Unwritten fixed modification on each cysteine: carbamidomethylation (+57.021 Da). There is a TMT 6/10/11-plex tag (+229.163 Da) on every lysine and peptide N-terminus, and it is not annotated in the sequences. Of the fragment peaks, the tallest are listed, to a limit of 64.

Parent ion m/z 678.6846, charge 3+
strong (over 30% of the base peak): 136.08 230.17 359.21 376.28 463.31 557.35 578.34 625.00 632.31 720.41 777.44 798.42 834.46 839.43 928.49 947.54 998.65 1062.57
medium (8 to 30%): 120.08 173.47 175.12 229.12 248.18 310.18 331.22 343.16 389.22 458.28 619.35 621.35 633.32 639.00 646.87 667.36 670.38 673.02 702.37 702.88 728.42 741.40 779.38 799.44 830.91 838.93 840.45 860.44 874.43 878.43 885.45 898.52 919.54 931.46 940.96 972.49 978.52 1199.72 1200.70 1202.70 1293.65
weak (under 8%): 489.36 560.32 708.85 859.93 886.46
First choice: LDVYGGLDSSGYDSK
Estimated confidence: almost certain, 99%
Also possible: n/a
Mods: only the fixed ones; Formula: C84[13C]8H142N18[15N]2O31; Calculated monoisotopic mass: 2033.0359 Da; Precursor mass error: -1.9 ppm; Share of listed intensity explained: 51%; Backbone bonds with an ion: 13 of 14; From protein: Peptidase C1A papain C-terminal domain-containing protein (CHLRE_08g358522v5, A8JID7); Location: 82-96; Species: Chlamydomonas reinhardtii
Labelled peaks: y1 376.28; y2 463.31; y3 578.34; y4 741.40; y5 798.42; y6 885.45; y7 972.49; b2 458.28; b3 557.35; b4 720.41; b5 777.44; b6 834.46; b7 947.54; b8 1062.57; b11 1293.65; y3-H2O 560.32; a7 919.54; parent-NH3^3+ 673.02; LD internal 229.12; GGLD internal 343.16; immonium Y 136.08; whole tag 230.17

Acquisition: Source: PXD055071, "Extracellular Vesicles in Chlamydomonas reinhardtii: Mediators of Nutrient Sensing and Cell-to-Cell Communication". Species: Chlamydomonas reinhardtii. Proteins were subjected to digestion with trypsin. Instrument used: Orbitrap Fusion. Fragmentation used: HCD.